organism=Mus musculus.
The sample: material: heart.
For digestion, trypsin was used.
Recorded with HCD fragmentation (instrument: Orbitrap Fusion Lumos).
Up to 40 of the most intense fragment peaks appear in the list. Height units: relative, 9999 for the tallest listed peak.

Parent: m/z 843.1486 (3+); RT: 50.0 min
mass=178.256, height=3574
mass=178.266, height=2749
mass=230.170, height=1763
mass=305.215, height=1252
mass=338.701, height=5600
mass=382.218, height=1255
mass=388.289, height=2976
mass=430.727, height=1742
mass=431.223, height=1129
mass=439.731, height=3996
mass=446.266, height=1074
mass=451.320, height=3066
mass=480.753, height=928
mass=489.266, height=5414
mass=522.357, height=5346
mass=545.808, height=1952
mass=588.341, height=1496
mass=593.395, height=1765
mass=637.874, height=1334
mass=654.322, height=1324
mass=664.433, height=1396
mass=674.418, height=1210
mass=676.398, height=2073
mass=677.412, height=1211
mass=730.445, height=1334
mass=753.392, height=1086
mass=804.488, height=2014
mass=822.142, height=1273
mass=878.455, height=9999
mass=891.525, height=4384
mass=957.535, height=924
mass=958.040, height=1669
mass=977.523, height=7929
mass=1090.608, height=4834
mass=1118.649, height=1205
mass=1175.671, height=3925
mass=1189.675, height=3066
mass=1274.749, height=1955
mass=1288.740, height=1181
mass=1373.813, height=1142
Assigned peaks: 305.215: tag ion, 338.701: b3^2, 382.218: b4^2, 430.727: b5-H2O^2, 431.223: b5-NH3^2, 439.731: b5^2, 451.320: y1, 480.753: b6-NH3^2, 489.266: b6^2, 522.357: y2, 545.808: b7^2, 593.395: y3, 664.433: y4, 676.398: b3, 804.488: y6-CH4SO, 878.455: b5, 891.525: y7-CH4SO, 977.523: b6, 1090.608: b7, 1118.649: y10-CH4SO, 1175.671: y11-CH4SO, 1189.675: b8, 1274.749: y12-CH4SO, 1288.740: b9, 1373.813: y13-CH4SO
Suggested sequence: [+42.0106]-SNK[+304.2071]SDVIVVGGGISGM[+15.9949]AAAK[+304.2071], probability 90%
Mods: acetylation on the N-terminus, a TMTpro tag on K3, oxidation on M16 and a TMTpro tag on K20 | Theoretical neutral mass: 2526.3973 Da | Matched intensity: 76% | Cleavages seen: 11 of 19 | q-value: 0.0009 | Protein: Amine oxidase [flavin-containing] B (Maob, Q8BW75) | Location: 2-21 | Organism: Mus musculus | Order not shown by the fragments: S1-K3, G10-M16